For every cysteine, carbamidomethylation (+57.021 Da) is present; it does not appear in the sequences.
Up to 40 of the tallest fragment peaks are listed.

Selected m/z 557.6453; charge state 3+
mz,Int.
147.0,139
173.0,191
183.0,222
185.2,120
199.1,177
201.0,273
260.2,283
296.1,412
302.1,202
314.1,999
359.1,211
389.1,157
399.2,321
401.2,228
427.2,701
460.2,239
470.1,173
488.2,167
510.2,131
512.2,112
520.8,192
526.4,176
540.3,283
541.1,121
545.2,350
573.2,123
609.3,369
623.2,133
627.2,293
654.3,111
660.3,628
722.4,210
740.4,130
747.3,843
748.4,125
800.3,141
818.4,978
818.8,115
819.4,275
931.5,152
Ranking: {"VTIPTDLIASN[+0.9840]GEVIK": "99%"}
Elemental formula: C74H127N17O26; Precursor error: +0.2 ppm; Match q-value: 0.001; Observed mass: 1669.914 Da; Residues whose order the peaks leave open: V1-T2, P4-T5
Fragment ions:
* 314.1 = b3
* 818.4 = y8
* 747.3 = y7
* 427.2 = b8++
* 660.3 = y6
* 296.1 = b3-H2O
* 609.3 = b6-H2O
* 545.2 = y5
* 627.2 = b6
* 260.2 = y2
* 201.0 = b2
* 183.0 = b2-H2O
* 359.1 = y3
* 722.4 = b7-H2O
* 173.0 = a2
* 470.1 = y4-H2O
* 488.2 = y4
* 931.5 = y9
* 147.0 = y1
* 740.4 = b7
* 748.4 = y7 iso1
* 512.2 = b5

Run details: Digestion enzyme: trypsin. Fragmentation was carried out by HCD. Fragment m/z values are accurate only to about 0.5.